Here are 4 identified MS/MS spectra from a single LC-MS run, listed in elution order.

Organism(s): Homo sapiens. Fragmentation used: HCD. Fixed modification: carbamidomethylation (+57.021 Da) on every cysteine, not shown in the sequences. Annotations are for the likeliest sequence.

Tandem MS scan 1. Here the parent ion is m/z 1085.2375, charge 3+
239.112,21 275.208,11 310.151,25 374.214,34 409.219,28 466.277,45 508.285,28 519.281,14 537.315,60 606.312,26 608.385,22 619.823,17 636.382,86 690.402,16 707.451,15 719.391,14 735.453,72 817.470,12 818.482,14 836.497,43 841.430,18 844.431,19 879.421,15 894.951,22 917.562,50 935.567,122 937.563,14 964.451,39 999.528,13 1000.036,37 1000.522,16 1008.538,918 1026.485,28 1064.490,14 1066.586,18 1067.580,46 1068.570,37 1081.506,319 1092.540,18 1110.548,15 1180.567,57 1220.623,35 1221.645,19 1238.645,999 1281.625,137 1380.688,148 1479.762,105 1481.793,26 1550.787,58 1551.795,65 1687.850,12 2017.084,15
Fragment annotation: [(239.11, "internal-TH"), (310.15, "internal-THA"), (374.21, "y3"), (409.22, "internal-VTHA"), (466.28, "internal-KVTH"), (844.43, "y15++"), (894.95, "y16++"), (999.53, "y18-H2O++"), (1000.04, "y18-NH3++"), (1008.54, "y18++"), (1064.49, "y9-NH3"), (1081.51, "y9"), (1180.57, "y10"), (1281.63, "y11"), (1380.69, "y12"), (1479.76, "y13"), (1550.79, "y14"), (1551.80, "y14 isotope"), (1687.85, "y15")]
Best candidate: M(ox)KETAEAYLGKKVTHAVVTVPAYFNDAQR
Estimated probability: 0.90
Modifications: oxidation on M1
Calculated monoisotopic mass: 3252.6601 Da
Protein match: Endoplasmic reticulum chaperone BiP (HSPA5, P11021)
Taxon: Homo sapiens

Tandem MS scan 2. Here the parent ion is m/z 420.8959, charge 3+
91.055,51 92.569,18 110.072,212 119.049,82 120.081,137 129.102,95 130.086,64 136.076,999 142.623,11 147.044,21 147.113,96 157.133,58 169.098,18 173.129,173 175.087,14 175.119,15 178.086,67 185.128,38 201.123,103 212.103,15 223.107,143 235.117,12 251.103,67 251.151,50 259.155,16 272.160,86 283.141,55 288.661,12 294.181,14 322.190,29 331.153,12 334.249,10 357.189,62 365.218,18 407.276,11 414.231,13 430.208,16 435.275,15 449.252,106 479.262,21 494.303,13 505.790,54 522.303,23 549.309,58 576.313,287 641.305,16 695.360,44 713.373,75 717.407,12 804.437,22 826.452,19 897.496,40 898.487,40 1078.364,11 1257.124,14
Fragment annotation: [(110.07, "imm(H)"), (120.08, "imm(F)"), (129.10, "y1-H2O"), (130.09, "y1-NH3"), (136.08, "imm(Y)"), (147.11, "y1"), (157.13, "internal-LA-CO"), (173.13, "internal-SL-CO"), (185.13, "internal-LA"), (201.12, "internal-SL"), (212.10, "internal-PN"), (223.11, "a2"), (235.12, "internal-HP"), (251.10, "b2"), (251.15, "internal-LH"), (272.16, "internal-SLA"), (283.14, "internal-PNA"), (288.66, "y5++"), (294.18, "y2"), (322.19, "internal-ALH"), (357.19, "y6++"), (365.22, "y3"), (430.21, "internal-PNAF"), (435.28, "internal-LALH"), (449.25, "y8++"), (479.26, "y4"), (505.79, "y9++"), (549.31, "y10++"), (576.31, "y5"), (713.37, "y6"), (826.45, "y7"), (897.50, "y8")]
Best candidate: YSLALHPNAFK
Estimated probability: 0.99
Modifications: none
Calculated monoisotopic mass: 1259.6663 Da
Protein match: DNA-dependent protein kinase catalytic subunit (PRKDC, P78527)
Taxon: Homo sapiens

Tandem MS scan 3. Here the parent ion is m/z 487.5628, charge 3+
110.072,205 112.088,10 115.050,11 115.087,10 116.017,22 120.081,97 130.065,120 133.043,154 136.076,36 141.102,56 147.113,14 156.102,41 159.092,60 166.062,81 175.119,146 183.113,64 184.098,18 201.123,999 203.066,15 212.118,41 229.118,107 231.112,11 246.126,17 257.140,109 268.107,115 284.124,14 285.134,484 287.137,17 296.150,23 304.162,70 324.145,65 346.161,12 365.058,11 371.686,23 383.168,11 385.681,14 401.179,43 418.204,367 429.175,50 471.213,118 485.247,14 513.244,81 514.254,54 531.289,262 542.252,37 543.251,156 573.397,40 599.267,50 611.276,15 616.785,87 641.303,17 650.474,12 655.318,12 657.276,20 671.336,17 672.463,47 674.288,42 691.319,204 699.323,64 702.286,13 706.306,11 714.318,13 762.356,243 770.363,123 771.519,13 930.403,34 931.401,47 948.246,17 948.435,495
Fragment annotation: [(110.07, "imm(H)"), (112.09, "imm(R-NH3)"), (120.08, "imm(F)"), (133.04, "imm(C(cam))"), (159.09, "imm(W)"), (175.12, "y1"), (201.12, "a2"), (229.12, "b2"), (257.14, "y4-H2O++"), (285.13, "internal-FH"), (287.14, "y2-NH3"), (296.15, "internal-HW-CO"), (304.16, "y2"), (324.15, "internal-HW"), (346.16, "y5++"), (385.68, "b6++"), (401.18, "y3-NH3"), (418.20, "y3"), (471.21, "internal-FHW"), (485.25, "a4"), (513.24, "b4"), (531.29, "y4"), (542.25, "internal-FHWA"), (543.25, "y8++"), (616.79, "y9++"), (674.29, "y5-NH3"), (691.32, "y5"), (699.32, "b5"), (762.36, "y6"), (770.36, "b6"), (931.40, "y7-NH3"), (948.44, "y7")]
Best candidate: DLFHWACLNER
Estimated probability: 0.99
Modifications: only the fixed ones
Calculated monoisotopic mass: 1459.6667 Da
Protein match: Zinc finger protein-like 1 (ZFPL1, O95159)
Taxon: Homo sapiens

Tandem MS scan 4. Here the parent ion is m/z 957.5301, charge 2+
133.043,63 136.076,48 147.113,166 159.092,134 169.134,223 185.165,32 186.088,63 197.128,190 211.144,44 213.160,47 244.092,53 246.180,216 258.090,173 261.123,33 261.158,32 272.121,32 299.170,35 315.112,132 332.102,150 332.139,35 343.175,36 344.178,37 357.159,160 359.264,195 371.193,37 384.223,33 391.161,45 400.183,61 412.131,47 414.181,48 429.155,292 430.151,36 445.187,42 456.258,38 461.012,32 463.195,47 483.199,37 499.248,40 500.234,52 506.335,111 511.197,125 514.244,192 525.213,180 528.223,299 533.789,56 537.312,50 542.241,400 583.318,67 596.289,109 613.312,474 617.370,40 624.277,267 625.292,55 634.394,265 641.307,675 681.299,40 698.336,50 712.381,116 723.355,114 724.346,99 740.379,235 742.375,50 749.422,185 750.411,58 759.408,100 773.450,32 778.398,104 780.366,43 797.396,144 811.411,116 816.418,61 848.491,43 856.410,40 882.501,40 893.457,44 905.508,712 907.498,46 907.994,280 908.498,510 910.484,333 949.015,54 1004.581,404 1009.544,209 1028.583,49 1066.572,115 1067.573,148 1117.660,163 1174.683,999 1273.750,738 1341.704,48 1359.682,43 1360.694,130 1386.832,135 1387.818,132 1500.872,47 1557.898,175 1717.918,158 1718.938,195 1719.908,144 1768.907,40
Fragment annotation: [(133.04, "imm(C(cam))"), (147.11, "y1"), (169.13, "a2"), (185.17, "internal-IV-CO"), (197.13, "b2"), (213.16, "internal-IV"), (244.09, "internal-DQ"), (246.18, "y2"), (258.09, "internal-PC"), (261.16, "internal-FL"), (315.11, "internal-PCG"), (332.10, "internal-CGN"), (357.16, "b3"), (359.26, "y3"), (371.19, "internal-VGVD"), (384.22, "internal-GNIV"), (391.16, "internal-DQF"), (400.18, "internal-GVDQ"), (414.18, "b4"), (429.16, "internal-PCGN"), (445.19, "internal-CGNI"), (506.34, "y4"), (511.20, "b5-NH3"), (528.22, "b5"), (542.24, "internal-PCGNI"), (613.31, "a6"), (617.37, "y5-NH3"), (624.28, "b6-NH3"), (634.39, "y5"), (641.31, "b6"), (712.38, "a7"), (723.36, "b7-NH3"), (740.38, "b7"), (749.42, "y6"), (780.37, "b8-NH3"), (797.40, "b8"), (848.49, "y7"), (893.46, "b9-NH3"), (905.51, "y8"), (907.99, "y17++"), (908.50, "y17++ isotope"), (910.48, "b9"), (949.02, "precursor-NH3++"), (1004.58, "y9"), (1009.54, "b10"), (1066.57, "b11"), (1067.57, "b11 isotope"), (1117.66, "y10"), (1174.68, "y11"), (1273.75, "y12"), (1386.83, "y13"), (1500.87, "y14"), (1557.90, "y15"), (1717.92, "y16")]
Best candidate: VPCGNIVGLVGVDQFLVK
Estimated probability: 0.99
Modifications: only the fixed ones
Calculated monoisotopic mass: 1913.0445 Da
Protein match: Elongation factor 2 (EEF2, P13639)
Taxon: Homo sapiens